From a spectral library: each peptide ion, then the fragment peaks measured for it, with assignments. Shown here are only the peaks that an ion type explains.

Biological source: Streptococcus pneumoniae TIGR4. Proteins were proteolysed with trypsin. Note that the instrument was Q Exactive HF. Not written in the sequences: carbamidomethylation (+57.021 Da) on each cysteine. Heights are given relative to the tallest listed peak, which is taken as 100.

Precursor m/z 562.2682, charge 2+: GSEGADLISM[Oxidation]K
86.097, 60 "Imm-L/I"
102.055, 69 "Imm-E"
117.065, 30 "a2"
127.051, 39 "b2-H2O"
129.103, 35 "y1-H2O"
130.086, 19 "y1-NH3"
145.061, 60 "b2"
147.113, 41 "y1"
217.083, 14 "internal-SE"
256.092, 36 "b3-H2O"
294.150, 26 "y2"
317.179, 40 "y3-CH4SO"
381.181, 100 "y3"
430.264, 16 "y4-CH4SO"
494.262, 35 "y4"
607.342, 24 "y5"
722.366, 23 "y6"
850.434, 32 "y8"
Est. probability: 99%

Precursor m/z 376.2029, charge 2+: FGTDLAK
84.081, 5 "Imm-K-NH3"
86.097, 8 "Imm-L/I"
120.081, 100 "Imm-F"
129.102, 9 "y1-H2O"
130.087, 6 "y1-NH3"
147.113, 10 "y1"
177.102, 5 "a2"
201.124, 2 "y2-NH3"
205.096, 3 "b2"
218.149, 8 "y2"
256.092, 4 "internal-GTD-H2O"
274.100, 5 "internal-GTD"
331.233, 6 "y3"
547.302, 2 "y5"
586.316, 2 "y6-H2O"
604.330, 6 "y6"
Est. probability: 99%

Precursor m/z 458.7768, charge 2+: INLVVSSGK
72.081, 8 "Imm-V"
84.081, 3 "Imm-K-NH3"
86.097, 100 "Imm-L/I"
129.102, 8 "y1-H2O"
130.086, 2 "y1-NH3"
147.113, 5 "y1"
171.148, 3 "internal-VV-CO"
185.165, 6 "internal-LV-CO"
186.123, 3 "y2-H2O"
187.107, 3 "y2-NH3"
199.143, 3 "internal-VV"
200.140, 14 "a2"
204.134, 14 "y2"
211.107, 12 "b2-NH3"
213.161, 9 "internal-LV"
228.134, 53 "b2"
273.156, 2 "y3-H2O"
286.176, 2 "internal-VVS"
291.166, 19 "y3"
324.193, 2 "b3-NH3"
327.203, 8 "internal-NLV"
341.217, 8 "b3"
360.185, 3 "y4-H2O"
378.197, 34 "y4"
426.271, 2 "internal-NLVV"
477.266, 37 "y5"
576.335, 13 "y6"
689.425, 9 "y7"
803.464, 4 "y8"
Est. probability: 99%

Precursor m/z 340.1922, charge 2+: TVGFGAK
72.081, 11 "Imm-V"
74.061, 9 "a1"
84.081, 19 "Imm-K-NH3"
129.102, 23 "y1-H2O"
147.113, 19 "y1"
173.128, 100 "a2"
218.152, 12 "y2"
262.119, 26 "internal-GFG"
275.166, 20 "y3"
479.257, 23 "y5"
Est. probability: 95%